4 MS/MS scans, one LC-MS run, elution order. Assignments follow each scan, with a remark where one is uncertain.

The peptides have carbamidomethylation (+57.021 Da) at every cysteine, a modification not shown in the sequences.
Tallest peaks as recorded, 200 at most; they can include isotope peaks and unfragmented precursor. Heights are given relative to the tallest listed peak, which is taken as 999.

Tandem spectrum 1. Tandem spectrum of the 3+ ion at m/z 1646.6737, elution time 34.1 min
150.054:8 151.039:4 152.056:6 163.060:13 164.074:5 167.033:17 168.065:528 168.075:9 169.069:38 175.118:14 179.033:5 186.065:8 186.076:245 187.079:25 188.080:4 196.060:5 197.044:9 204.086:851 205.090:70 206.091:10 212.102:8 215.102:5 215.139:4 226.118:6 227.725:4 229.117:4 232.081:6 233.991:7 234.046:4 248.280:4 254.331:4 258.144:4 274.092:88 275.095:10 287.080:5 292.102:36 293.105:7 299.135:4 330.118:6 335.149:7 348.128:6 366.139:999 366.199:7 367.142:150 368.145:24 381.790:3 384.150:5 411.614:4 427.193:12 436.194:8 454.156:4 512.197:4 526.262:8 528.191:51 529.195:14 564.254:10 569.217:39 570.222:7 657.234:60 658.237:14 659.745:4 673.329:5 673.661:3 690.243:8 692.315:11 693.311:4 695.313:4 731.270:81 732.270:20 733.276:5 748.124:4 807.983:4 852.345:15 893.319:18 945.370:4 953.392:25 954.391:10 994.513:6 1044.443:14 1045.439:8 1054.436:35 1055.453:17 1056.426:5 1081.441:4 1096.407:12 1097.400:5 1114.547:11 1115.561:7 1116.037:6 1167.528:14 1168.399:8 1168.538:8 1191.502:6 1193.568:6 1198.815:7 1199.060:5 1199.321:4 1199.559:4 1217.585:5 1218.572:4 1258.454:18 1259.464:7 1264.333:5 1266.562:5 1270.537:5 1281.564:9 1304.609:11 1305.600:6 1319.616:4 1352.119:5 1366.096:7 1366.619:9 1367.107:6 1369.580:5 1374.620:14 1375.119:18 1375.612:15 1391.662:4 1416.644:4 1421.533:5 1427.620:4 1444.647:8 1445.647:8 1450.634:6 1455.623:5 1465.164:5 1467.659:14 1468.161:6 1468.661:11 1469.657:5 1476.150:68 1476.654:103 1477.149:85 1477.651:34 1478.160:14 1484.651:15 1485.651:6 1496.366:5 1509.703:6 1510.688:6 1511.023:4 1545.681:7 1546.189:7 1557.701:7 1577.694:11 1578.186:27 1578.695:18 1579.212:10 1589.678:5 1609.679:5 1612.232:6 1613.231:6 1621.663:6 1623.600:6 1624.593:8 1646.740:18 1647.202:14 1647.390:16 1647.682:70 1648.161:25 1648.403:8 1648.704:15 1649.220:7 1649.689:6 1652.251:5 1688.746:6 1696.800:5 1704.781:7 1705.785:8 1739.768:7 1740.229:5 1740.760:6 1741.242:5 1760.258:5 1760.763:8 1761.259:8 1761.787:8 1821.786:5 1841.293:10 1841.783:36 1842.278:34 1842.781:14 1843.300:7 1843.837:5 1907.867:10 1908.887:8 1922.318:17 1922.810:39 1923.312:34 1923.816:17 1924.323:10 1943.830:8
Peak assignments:
175.118,y1 +R
564.254,y4 +QTC
692.315,y5 +Q
852.345,y6 +C
953.392,y7 +T
1054.436,y8 +T
1167.528,y9 +L
1044.443,b10
1304.609,b12 +FL
1467.659,b13 +Y
168.065,oxonium HexNAc-2H2O
186.076,oxonium HexNAc-H2O
204.086,oxonium HexNAc
274.092,oxonium NeuAc-H2O
292.102,oxonium NeuAc
366.139,oxonium HexHexNAc
528.191,oxonium Hex2HexNAc
657.234,oxonium HexHexNAcNeuAc
1374.620,Y0++
1476.150,Y1++
1577.694,Y2++
212.102,internal PN
215.139,internal LT
299.135,internal PNS
427.193,internal PNSQ
526.262,internal PNSQV
673.329,internal PNSQVF
169.069,oxonium HexNAc-2H2O iso1
187.079,oxonium HexNAc-H2O iso1
188.080,oxonium HexNAc-H2O iso2
205.090,oxonium HexNAc iso1
206.091,oxonium HexNAc iso2
275.095,oxonium NeuAc-H2O iso1
293.105,oxonium NeuAc iso1
367.142,oxonium HexHexNAc iso1
368.145,oxonium HexHexNAc iso2
529.195,oxonium Hex2HexNAc iso1
658.237,oxonium HexHexNAcNeuAc iso1
954.391,y7 iso1
1045.439,b10 iso1
1168.538,y9 iso1
1375.119,Y0++ iso1
1375.612,Y0++ iso2
1468.661,b13 iso1
1469.657,b13 iso2
1476.654,Y1++ iso1
1477.149,Y1++ iso2
1477.651,Y1++ iso3
1578.186,Y2++ iso1
1578.695,Y2++ iso2
Best match: DVGSCPNSQVFLYNLTTCQQTCR carrying about 2190 Da of N-glycan of unsettled composition
P(correct): 0.90

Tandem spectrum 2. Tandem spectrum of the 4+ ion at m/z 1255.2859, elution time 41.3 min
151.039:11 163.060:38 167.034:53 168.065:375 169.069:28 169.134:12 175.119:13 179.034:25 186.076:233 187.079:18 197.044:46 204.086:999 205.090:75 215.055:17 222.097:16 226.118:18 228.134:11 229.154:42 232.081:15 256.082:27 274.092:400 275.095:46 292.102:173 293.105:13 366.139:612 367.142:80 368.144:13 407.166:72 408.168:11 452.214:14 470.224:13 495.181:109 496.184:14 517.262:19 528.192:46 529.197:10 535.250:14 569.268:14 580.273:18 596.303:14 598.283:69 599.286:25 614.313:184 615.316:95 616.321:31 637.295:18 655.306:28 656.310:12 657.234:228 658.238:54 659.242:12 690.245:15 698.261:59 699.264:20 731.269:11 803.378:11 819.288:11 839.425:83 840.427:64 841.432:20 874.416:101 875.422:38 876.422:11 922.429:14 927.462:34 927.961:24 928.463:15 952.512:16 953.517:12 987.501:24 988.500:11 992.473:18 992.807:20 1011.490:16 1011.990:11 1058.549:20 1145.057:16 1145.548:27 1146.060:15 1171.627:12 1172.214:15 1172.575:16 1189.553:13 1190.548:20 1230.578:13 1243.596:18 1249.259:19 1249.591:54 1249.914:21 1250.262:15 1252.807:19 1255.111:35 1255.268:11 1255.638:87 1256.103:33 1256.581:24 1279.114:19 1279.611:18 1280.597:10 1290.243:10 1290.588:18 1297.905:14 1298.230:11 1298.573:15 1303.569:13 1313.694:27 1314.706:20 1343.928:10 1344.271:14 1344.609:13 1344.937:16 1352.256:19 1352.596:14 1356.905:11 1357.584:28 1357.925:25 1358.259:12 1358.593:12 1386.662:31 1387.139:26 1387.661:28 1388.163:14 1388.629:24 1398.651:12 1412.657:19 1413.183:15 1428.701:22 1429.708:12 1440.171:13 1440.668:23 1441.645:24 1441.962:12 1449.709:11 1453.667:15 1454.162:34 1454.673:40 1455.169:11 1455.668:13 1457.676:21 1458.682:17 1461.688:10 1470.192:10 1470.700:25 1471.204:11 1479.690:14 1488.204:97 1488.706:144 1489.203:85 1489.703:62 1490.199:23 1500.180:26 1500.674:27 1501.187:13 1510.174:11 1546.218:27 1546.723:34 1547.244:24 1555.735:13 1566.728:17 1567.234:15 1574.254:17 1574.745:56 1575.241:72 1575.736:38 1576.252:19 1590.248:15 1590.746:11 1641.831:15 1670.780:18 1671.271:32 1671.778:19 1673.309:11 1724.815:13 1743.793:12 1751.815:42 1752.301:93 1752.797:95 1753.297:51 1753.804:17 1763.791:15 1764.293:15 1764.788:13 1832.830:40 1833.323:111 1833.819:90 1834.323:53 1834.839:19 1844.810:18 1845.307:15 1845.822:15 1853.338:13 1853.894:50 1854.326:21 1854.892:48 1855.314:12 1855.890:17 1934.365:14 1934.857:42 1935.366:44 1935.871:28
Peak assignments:
175.119,y1 +R
569.268,y5
874.416,y8 +PAH
987.501,y9 +L
1171.627,y11 +LA
1313.694,y13 +AA
1641.831,y16 +NVD
927.462,y18++ +PD
168.065,oxonium HexNAc-2H2O
186.076,oxonium HexNAc-H2O
204.086,oxonium HexNAc
274.092,oxonium NeuAc-H2O
292.102,oxonium NeuAc
366.139,oxonium HexHexNAc
528.192,oxonium Hex2HexNAc
657.234,oxonium HexHexNAcNeuAc
992.473,Y1+++
1386.662,Y0++
1488.204,Y1++
1670.780,Y3++
1832.830,Y5++
169.069,oxonium HexNAc-2H2O iso1
187.079,oxonium HexNAc-H2O iso1
205.090,oxonium HexNAc iso1
275.095,oxonium NeuAc-H2O iso1
293.105,oxonium NeuAc iso1
367.142,oxonium HexHexNAc iso1
368.144,oxonium HexHexNAc iso2
529.197,oxonium Hex2HexNAc iso1
658.238,oxonium HexHexNAcNeuAc iso1
659.242,oxonium HexHexNAcNeuAc iso2
875.422,y8 iso1
876.422,y8 iso2
927.961,y18++ iso1
928.463,y18++ iso2
988.500,y9 iso1
992.807,Y1+++ iso1
1314.706,y13 iso1
1488.706,Y1++ iso1
1489.203,Y1++ iso2
1489.703,Y1++ iso3
1671.271,Y3++ iso1
1671.778,Y3++ iso2
1833.323,Y5++ iso1
1833.819,Y5++ iso2
1834.323,Y5++ iso3
Best match: N(+2245.80)ISDGFDGIPDNVDAALALPAHSYSGR
P(correct): 0.90
Matched intensity: 54%
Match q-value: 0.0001

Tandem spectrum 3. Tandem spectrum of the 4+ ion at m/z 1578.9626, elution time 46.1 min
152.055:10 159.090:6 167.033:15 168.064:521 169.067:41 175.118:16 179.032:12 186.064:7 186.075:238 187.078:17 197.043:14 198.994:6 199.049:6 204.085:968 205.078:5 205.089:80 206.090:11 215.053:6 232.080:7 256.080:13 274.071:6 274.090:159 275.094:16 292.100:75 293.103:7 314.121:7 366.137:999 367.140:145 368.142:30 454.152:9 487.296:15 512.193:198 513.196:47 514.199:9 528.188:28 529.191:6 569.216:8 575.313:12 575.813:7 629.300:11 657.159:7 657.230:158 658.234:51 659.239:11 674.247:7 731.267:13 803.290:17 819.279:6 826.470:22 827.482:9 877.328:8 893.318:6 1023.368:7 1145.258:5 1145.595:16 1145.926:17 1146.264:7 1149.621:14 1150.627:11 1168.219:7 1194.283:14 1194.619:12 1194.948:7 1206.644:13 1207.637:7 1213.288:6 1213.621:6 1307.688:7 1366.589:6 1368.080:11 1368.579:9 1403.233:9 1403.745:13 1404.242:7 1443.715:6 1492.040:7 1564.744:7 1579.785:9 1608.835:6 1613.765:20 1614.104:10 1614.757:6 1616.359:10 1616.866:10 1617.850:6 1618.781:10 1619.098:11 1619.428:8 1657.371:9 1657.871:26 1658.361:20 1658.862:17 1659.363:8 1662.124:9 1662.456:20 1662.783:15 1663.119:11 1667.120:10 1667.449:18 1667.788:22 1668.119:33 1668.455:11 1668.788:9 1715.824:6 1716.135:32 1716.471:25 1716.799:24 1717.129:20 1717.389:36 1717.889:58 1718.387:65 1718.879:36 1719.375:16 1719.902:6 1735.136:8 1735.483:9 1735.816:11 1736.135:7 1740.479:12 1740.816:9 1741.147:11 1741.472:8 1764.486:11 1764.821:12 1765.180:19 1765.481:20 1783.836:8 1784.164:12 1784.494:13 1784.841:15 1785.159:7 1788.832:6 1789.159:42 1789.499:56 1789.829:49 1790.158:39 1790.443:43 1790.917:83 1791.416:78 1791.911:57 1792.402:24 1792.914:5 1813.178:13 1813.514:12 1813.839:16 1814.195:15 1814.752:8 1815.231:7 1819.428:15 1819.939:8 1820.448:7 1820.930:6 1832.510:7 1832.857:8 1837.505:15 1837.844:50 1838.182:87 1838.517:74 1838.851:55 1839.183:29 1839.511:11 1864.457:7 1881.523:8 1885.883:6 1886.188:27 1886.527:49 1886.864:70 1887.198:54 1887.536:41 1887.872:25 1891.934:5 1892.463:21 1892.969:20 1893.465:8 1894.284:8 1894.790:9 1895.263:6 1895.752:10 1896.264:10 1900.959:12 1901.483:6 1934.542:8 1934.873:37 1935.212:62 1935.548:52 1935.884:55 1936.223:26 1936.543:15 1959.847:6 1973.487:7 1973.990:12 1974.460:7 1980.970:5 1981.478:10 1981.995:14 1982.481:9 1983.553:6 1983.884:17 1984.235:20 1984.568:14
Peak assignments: none made
Best match: unassigned

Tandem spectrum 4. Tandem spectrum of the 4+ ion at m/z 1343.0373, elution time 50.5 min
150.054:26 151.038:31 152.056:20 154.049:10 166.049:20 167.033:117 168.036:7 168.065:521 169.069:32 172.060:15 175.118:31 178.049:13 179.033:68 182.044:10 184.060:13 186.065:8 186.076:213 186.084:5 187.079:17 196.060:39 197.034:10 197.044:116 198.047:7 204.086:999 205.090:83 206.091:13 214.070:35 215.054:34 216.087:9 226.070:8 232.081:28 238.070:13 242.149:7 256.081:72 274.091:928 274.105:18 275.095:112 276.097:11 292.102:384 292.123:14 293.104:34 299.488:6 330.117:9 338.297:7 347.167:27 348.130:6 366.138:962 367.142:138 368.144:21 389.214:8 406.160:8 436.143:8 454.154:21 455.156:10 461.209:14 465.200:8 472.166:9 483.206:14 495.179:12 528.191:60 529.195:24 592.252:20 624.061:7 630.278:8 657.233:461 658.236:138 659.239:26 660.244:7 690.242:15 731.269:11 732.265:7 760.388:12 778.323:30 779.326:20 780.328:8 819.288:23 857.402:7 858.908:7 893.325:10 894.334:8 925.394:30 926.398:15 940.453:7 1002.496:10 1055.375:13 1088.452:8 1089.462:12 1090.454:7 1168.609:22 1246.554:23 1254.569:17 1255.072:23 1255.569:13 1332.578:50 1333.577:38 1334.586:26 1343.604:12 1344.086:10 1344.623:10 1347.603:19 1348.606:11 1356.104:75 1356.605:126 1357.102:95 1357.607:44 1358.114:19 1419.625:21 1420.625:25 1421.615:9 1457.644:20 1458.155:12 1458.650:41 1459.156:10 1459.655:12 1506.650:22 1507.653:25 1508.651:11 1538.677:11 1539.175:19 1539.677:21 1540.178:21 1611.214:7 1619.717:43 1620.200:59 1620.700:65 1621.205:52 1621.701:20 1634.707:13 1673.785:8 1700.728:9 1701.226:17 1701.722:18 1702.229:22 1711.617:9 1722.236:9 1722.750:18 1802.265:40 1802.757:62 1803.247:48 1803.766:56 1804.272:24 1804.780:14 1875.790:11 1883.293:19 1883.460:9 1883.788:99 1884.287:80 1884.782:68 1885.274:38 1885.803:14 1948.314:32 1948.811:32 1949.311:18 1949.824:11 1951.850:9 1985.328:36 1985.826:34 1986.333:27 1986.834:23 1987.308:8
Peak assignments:
175.118,y1 +R
347.167,y3 +GD
461.209,y4 +N
592.252,y5 +M
778.323,y6 +W
925.394,y7 +F
1332.578,y10 +PFY
1419.625,y11 +S
1506.650,y12 +S
1634.707,y13 +Q
760.388,b6
1002.496,b8 +NQ
483.206,b4-NH3
168.065,oxonium HexNAc-2H2O
186.076,oxonium HexNAc-H2O
204.086,oxonium HexNAc
274.091,oxonium NeuAc-H2O
292.102,oxonium NeuAc
366.138,oxonium HexHexNAc
528.191,oxonium Hex2HexNAc
657.233,oxonium HexHexNAcNeuAc
1254.569,Y0++
1356.104,Y1++
1457.644,Y2++
1538.677,Y3++
1619.717,Y4++
406.160,internal EEF
169.069,oxonium HexNAc-2H2O iso1
187.079,oxonium HexNAc-H2O iso1
205.090,oxonium HexNAc iso1
206.091,oxonium HexNAc iso2
275.095,oxonium NeuAc-H2O iso1
276.097,oxonium NeuAc-H2O iso2
293.104,oxonium NeuAc iso1
367.142,oxonium HexHexNAc iso1
368.144,oxonium HexHexNAc iso2
529.195,oxonium Hex2HexNAc iso1
658.236,oxonium HexHexNAcNeuAc iso1
659.239,oxonium HexHexNAcNeuAc iso2
660.244,oxonium HexHexNAcNeuAc iso3
779.326,y6 iso1
780.328,y6 iso2
926.398,y7 iso1
1255.072,Y0++ iso1
1255.569,Y0++ iso2
1333.577,y10 iso1
1334.586,y10 iso2
1356.605,Y1++ iso1
1357.102,Y1++ iso2
1357.607,Y1++ iso3
1420.625,y11 iso1
1458.155,Y2++ iso1
1507.653,y12 iso1
1508.651,y12 iso2
1539.175,Y3++ iso1
1539.677,Y3++ iso2
1540.178,Y3++ iso3
Best match: QLEEFLN(+2861.00)QSSPFYFWMNGDR
P(correct): 0.90
Matched intensity: 73%
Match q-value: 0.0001

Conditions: Proteins were cut into peptides with trypsin. Method used for fragmentation: HCD.